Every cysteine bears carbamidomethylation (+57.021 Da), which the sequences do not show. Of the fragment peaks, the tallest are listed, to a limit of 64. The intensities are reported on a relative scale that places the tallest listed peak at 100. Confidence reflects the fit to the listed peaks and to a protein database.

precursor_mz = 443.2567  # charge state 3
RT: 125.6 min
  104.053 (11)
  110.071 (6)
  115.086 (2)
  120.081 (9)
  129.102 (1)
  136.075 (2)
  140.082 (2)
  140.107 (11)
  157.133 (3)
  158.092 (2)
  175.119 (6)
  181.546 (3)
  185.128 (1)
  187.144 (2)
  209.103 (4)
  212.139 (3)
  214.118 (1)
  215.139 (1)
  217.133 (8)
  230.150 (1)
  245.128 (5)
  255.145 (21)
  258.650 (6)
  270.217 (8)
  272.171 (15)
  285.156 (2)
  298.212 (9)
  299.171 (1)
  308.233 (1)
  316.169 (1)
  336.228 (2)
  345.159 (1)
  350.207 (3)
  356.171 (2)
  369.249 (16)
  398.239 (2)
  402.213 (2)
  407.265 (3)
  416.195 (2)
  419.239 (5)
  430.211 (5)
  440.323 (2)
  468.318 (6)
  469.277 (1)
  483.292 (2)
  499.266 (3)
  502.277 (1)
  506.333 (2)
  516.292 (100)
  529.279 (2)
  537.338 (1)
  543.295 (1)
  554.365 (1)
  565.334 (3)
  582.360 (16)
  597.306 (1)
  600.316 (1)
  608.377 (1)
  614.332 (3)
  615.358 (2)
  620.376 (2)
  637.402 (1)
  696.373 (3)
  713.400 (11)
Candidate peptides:
1. K(prop)LAVNMVPFPR (prob. 45%)
2. (prop)-KLAVNMVPFPR (prob. 40%)
Measured neutral mass: 1326.748 Da
Explained peaks under the best match:
y1 +R: 175.119
y2 +P: 272.171
y3 +F: 419.239
y4 +P: 516.292
y4++: 258.650
y5 +V: 615.358
b2 +K(prop)L: 298.212
b3 +A: 369.249
b3++: 185.128
b4 +V: 468.318
b5 +N: 582.360
b6 +M: 713.400
y1-NH3: 158.092
y2-NH3: 255.145
y3-NH3: 402.213
y4-NH3: 499.266
b5-NH3: 565.334
b6-NH3: 696.373
a1: 157.133
a2: 270.217
a4: 440.323
a5: 554.365
int. VN: 214.118
int. PF-CO: 217.133
int. PF: 245.128
int. AVN: 285.156
int. VNM: 345.159
int. LAVN: 398.239
int. AVNM: 416.195
immonium M: 104.053
immonium F: 120.081

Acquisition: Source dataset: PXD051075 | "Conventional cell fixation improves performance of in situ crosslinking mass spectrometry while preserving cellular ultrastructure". Species listed for the study: Escherichia coli and Homo sapiens. Recorded for this sample: strain: A549; material: cells; treatment: 4% formaldehyde fixation; dose: 1 mM labeling reagent; time: 30 min labeling; medium: Ham's F-12K with 10% FBS. Digestion protease: trypsin. Instrument: Orbitrap Eclipse, HCD.